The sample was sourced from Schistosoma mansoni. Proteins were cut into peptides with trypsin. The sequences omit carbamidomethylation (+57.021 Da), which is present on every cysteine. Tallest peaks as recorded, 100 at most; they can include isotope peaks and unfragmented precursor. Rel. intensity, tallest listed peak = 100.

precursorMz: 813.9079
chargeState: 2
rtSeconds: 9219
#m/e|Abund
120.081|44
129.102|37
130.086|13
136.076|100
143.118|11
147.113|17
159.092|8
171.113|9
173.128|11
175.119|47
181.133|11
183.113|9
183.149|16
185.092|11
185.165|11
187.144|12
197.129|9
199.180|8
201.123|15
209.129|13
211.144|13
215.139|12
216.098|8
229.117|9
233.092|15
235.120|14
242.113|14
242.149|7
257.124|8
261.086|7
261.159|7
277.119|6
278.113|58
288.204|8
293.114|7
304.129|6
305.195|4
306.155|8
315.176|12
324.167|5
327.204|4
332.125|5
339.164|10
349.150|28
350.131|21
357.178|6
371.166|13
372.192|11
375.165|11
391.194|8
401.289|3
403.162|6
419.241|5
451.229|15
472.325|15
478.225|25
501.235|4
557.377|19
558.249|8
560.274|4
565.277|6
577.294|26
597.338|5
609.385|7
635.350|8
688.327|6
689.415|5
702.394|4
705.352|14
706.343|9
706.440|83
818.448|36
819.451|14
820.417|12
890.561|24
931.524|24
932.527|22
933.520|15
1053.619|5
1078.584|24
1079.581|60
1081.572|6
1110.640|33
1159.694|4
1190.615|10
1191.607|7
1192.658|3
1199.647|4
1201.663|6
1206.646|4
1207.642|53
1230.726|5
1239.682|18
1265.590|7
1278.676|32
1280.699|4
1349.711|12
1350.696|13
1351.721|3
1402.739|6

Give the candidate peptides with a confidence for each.
YNAAQ[Deamidated]FLLQVSSER (confidence 95%)

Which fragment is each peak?
imm. Y = 136.076, b2 = 278.113, y10 = 1207.642, y1 = 175.119, imm. F = 120.081, y7 = 818.448, y11 = 1278.676, b3 = 349.150, y5 = 577.294, y4 = 478.225, y8 = 931.524, y9 = 1078.584, y8 isotope = 932.527, y6 = 705.352, y7 isotope = 819.451, y12 = 1349.711, y10-NH3 = 1190.615, y3 = 391.194, int NAA = 257.124, b2-NH3 = 261.086, y6-NH3 = 688.327, b4-NH3 = 403.162, b3-NH3 = 332.125, y5-NH3 = 560.274